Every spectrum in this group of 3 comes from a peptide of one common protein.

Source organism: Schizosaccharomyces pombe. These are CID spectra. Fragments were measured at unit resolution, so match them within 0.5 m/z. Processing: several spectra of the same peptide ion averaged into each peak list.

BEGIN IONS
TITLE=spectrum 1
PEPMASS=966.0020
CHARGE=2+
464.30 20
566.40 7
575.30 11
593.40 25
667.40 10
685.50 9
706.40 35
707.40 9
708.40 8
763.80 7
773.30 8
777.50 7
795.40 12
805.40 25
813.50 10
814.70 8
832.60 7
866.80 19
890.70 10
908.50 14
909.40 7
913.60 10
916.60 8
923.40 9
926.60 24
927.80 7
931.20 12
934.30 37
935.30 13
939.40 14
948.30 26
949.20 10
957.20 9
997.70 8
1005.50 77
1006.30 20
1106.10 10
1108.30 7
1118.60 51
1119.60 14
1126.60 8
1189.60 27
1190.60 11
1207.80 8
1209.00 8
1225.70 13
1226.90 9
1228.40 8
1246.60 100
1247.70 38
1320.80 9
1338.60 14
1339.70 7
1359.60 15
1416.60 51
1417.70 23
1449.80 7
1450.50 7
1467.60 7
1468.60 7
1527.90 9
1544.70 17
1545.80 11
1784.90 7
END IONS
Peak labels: 464.30 y4; 593.40 y5 +E; 706.40 y6 +L; 805.40 y7 +V; 934.30 y8 +E; 1005.50 y9 +A; 1118.60 y10 +I; 1189.60 y11 +A; 1246.60 y12 +G; 1359.60 y13 +L; 1416.60 y14 +G; 1544.70 y15 +Q; 685.50 b7; 813.50 b9 +GA; 926.60 b10 +I; 997.70 b11 +A; 1126.60 b12 +E; 1225.70 b13 +V; 1338.60 b14 +L; 1467.60 b15 +E; 1784.90 b18 +SDD; 575.30 y5-18; 763.80 y15-18^2; 667.40 b7-18; 795.40 b9-18; 908.50 b10-18; 1207.80 b13-18; 1320.80 b14-18; 1449.80 b15-18; 957.20 p-18^2; 707.40 y6 iso1; 935.30 y8 iso1; 1119.60 y10 iso1; 1190.60 y11 iso1; 1209.00 b13-18 iso1; 1247.70 y12 iso1; 1339.70 b14 iso1; 1417.70 y14 iso1; 1468.60 b15 iso1; 1545.80 y15 iso1
Best match: VTSVQGLGAIAEVLESDDK - 0.99

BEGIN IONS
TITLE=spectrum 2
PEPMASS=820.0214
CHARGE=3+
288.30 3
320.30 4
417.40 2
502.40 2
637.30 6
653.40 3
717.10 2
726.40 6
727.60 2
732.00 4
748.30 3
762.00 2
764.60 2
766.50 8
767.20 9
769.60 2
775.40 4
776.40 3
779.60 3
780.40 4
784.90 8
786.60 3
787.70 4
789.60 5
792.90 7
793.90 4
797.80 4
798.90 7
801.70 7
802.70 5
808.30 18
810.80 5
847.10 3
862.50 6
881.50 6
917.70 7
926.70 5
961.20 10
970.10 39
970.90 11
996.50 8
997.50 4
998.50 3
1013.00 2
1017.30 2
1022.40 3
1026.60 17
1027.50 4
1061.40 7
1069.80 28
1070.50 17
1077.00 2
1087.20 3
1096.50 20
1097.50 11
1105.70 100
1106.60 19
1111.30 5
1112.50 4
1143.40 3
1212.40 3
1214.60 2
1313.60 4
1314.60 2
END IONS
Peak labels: 288.30 y2 +LR; 417.40 y3 +E; 637.30 y5 +GY; 766.50 y6 +E; 881.50 y7 +D; 996.50 y8 +D; 1313.60 y11 +TTD; 862.50 y14^2 +C[Carbamidomethyl]LH; 926.70 y15^2 +Q; 970.10 y16^2 +S; 1026.60 y17^2 +L; 1069.80 y18^2 +S; 1105.70 y19^2 +A; 320.30 b3 +TM[Oxidation]A; 789.60 b14^2; 847.10 b15^2 +D; 961.20 y16-18^2; 1096.50 y19-18^2; 502.40 b5-18; 997.50 y8 iso1; 1314.60 y11 iso1
Best match: TM[Oxidation]ASLSQC[Carbamidomethyl]LHTTDDDEGYELR - 0.99

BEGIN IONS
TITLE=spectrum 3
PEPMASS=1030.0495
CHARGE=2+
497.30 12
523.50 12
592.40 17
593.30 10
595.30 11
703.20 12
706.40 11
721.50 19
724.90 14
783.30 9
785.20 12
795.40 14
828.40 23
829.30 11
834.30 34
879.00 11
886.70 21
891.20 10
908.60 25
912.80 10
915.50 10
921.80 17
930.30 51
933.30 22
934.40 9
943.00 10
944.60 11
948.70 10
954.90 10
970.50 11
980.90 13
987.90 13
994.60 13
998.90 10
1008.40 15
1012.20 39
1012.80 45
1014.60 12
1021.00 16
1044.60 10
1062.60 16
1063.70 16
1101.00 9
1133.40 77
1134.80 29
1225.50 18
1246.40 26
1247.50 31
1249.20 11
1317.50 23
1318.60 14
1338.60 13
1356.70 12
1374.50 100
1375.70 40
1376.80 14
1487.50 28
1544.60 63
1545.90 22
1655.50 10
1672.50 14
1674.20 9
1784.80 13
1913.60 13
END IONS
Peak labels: 834.30 y7; 933.30 y8 +V; 1133.40 y10 +AE; 1246.40 y11 +I; 1317.50 y12 +A; 1374.50 y13 +G; 1487.50 y14 +L; 1544.60 y15 +G; 930.30 y18^2 +SVQ; 1225.50 b13; 1338.60 b14 +L; 1784.80 b18; 703.20 y6-18; 785.20 a9; 1021.00 p-18^2; 934.40 y8 iso1; 1318.60 y12 iso1; 1375.70 y13 iso1
Best match: VTSVQGLGAIAEVLESDDKK - 0.99

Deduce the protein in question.
Probable importin subunit beta-4 (kap123, O60100).

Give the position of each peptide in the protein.
VTSVQGLGAIAEVLESDDK (181-199), VTSVQGLGAIAEVLESDDKK (181-200), TMASLSQCLHTTDDDEGYELR (509-529).

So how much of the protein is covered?
41 of 1067 amino acid residues (4%).